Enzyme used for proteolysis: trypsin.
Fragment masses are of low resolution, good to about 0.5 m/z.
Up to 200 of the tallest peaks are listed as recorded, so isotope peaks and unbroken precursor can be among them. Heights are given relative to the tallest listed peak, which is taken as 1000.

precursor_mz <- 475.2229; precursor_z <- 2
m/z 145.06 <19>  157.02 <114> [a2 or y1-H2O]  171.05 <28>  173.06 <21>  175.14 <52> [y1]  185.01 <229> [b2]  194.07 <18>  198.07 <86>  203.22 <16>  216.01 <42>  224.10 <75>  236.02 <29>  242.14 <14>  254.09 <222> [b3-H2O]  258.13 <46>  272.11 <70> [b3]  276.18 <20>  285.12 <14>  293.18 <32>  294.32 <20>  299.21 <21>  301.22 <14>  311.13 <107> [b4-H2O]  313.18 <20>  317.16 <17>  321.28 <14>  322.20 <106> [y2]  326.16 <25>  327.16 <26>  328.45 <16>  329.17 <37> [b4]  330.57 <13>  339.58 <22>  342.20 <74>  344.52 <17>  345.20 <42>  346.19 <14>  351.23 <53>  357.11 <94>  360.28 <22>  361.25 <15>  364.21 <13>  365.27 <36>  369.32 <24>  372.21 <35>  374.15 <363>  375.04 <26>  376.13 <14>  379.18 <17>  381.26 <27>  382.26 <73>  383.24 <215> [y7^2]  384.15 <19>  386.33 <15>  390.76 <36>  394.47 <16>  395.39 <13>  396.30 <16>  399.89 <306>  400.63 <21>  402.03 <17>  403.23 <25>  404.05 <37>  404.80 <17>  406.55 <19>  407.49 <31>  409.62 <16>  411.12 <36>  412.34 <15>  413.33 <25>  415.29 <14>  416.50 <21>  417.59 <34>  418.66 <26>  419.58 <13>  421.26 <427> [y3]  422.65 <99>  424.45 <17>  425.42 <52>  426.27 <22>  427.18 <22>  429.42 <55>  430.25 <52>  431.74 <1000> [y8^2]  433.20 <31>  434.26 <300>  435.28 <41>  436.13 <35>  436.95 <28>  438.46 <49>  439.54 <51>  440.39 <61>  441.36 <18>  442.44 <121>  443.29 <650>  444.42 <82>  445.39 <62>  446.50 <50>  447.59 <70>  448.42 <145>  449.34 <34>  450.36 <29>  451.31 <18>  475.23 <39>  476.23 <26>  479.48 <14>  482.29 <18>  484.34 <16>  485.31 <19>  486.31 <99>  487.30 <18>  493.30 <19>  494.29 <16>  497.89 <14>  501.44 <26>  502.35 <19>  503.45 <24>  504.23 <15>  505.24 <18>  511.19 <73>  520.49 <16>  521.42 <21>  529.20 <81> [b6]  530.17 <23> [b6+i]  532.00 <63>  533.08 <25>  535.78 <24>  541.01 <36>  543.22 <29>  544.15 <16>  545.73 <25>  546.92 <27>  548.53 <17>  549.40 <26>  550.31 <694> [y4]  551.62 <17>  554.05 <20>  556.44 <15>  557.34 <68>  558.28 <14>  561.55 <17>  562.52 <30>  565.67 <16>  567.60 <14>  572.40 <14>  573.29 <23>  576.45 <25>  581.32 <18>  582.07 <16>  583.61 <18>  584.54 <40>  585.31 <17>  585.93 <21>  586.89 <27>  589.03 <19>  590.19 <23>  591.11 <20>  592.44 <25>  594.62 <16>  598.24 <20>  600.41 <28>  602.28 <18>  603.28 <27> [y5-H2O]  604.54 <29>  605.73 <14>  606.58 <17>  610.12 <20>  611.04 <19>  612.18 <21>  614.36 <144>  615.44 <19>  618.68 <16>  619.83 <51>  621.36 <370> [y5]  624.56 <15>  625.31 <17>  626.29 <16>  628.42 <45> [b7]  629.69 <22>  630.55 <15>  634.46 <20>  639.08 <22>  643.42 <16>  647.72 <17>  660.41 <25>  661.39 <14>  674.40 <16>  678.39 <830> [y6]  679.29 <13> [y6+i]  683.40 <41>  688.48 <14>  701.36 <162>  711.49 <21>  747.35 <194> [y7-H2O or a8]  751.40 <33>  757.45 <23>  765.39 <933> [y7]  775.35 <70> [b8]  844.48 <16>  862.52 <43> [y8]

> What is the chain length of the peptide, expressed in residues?
The peptide is 9 residues long.

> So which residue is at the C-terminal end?
Arginine, symbol R.

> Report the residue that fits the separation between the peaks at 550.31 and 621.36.
Taking the difference yields 71.05, in agreement with alanine (A), residue mass 71.04.

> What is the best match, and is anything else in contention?
SPSGAEVM(+15.99)R [almost certain, 99%]